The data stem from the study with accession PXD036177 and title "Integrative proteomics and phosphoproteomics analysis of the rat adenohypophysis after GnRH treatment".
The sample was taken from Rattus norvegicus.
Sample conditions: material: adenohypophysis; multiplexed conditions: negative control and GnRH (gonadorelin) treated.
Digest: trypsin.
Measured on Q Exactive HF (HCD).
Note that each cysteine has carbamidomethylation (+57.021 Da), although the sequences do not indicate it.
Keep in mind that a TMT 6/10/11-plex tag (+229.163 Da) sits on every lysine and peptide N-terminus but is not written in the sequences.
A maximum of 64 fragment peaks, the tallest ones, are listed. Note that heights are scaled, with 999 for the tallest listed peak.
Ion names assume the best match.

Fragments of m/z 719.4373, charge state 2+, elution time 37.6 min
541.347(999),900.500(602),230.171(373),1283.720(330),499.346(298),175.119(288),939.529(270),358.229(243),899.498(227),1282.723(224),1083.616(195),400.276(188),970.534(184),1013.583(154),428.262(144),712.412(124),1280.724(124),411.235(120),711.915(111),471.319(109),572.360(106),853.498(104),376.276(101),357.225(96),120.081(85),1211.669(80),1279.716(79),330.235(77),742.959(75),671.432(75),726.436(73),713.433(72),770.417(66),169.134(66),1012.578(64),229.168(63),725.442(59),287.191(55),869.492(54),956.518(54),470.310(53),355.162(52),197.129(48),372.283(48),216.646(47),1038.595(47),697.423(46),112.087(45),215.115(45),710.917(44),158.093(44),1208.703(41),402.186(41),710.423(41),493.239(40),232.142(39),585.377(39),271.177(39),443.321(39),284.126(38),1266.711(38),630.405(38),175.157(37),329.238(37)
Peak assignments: [(175.119, "y1"), (585.377, "y5"), (713.433, "y6"), (357.225, "y6^2"), (939.529, "y8"), (1038.595, "y9"), (287.191, "b1"), (400.276, "b2"), (499.346, "b3"), (725.442, "b5"), (853.498, "b6"), (158.093, "y1-NH3"), (271.177, "y2-NH3"), (470.310, "y4-H2O"), (372.283, "a2"), (710.423, "parent-H2O^2"), (710.917, "parent-NH3^2"), (355.162, "int. PEQ"), (112.087, "immonium R-NH3"), (230.171, "whole tag")]
Proposed sequence: GLVPEQPVTLR
How sure: very high
Formula: C62[13C]4H113N16[15N]O18; Calculated mass: 1436.8554 Da; Mass error: +3.2 ppm; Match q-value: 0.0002; Protein: Acyl-coenzyme A thioesterase 1 (Acot1, O88267); Protein positions: 25-35; Protein's organism: Rattus norvegicus